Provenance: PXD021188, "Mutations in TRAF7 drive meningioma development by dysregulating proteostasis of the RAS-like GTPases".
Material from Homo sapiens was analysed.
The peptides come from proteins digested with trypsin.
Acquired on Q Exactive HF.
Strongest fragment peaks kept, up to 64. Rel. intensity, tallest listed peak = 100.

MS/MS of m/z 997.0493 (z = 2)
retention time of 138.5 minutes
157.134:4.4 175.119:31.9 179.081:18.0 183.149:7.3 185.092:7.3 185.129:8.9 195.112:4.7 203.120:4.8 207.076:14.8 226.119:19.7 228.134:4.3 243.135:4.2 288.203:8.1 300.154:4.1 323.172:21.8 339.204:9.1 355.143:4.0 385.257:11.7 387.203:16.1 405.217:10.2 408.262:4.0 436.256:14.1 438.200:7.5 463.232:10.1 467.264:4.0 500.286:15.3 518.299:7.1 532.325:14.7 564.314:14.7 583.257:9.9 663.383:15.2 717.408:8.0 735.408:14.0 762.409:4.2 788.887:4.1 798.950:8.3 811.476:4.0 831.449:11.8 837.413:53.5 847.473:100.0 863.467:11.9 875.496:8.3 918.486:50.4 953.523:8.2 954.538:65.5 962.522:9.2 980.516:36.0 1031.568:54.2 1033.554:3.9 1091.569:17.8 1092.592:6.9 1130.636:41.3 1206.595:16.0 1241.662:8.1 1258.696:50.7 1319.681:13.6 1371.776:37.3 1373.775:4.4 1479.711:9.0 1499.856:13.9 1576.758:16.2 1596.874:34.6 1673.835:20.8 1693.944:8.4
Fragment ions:
175.12 → y1+ +R
288.20 → y2+ +L
717.41 → y6+
831.45 → y7+ +N
918.49 → y8+ +S
1031.57 → y9+ +I
1130.64 → y10+ +V
1258.70 → y11+ +Q
1371.78 → y12+ +L
1499.86 → y13+ +Q
1596.87 → y14+ +P
798.95 → y14++
1693.94 → y15+ +P
847.47 → y15++
185.13 → b2+ +AL
300.15 → b3+ +D
735.41 → b7+
863.47 → b8+ +Q
962.52 → b9+ +V
1241.66 → y11-NH3+
157.13 → a2+
195.11 → internal PP
226.12 → internal PQ
228.13 → internal QV
323.17 → internal PPQ
339.20 → internal PQL
436.26 → internal PPQL
438.20 → internal DPPQ
467.26 → internal PQLQ
564.31 → internal PPQLQ
663.38 → internal PPQLQV
Ranked matches:
1) ALDPPQLQVISNAMNLLR [very strong, 99%]
PTMs: none
Calculated monoisotopic mass: 1992.0826 Da
Precursor error: +0.7 ppm
Share of listed intensity explained: 58%
Bond coverage: 13 of 17
Observed mass: 1992.084 Da